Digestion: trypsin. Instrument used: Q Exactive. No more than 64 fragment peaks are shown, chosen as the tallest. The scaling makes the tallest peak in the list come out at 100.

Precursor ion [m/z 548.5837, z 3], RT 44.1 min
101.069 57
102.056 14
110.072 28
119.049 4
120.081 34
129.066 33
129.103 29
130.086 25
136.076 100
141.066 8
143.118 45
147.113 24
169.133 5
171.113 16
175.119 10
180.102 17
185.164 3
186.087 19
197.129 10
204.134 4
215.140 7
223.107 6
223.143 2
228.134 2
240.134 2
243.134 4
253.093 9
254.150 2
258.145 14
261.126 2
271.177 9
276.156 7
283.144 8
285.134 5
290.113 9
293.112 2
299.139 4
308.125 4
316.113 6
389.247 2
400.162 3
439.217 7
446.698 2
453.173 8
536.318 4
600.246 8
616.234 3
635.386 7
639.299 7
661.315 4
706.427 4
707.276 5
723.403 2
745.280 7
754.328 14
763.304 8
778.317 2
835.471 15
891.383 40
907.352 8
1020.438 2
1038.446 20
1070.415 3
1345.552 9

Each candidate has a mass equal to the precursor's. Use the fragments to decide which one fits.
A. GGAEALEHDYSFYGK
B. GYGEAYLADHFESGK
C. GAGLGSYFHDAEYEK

C: GAGLGSYFHDAEYEK.

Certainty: 99%
Marked peaks:
136.076 → immonium Y
101.069 → a2+
143.118 → internal-GL-CO
891.383 → y7+
120.081 → immonium F
129.066 → b2+
129.103 → y1-H2O+
110.072 → immonium H
130.086 → y1-NH3+
147.113 → y1+
1038.446 → y8+
186.087 → b3+
171.113 → internal-GL
102.056 → immonium E
258.145 → y2-H2O+
754.328 → y6+
253.093 → internal-HD
1345.552 → y11+
290.113 → internal-GSY-H2O
453.173 → internal-HDAE
639.299 → y5+
276.156 → y2+
439.217 → y3+
316.113 → internal-DAE
285.134 → internal-FH
308.125 → internal-GSY
400.162 → internal-FHD
228.134 → internal-GLG
293.112 → internal-EY
1020.438 → y8-H2O+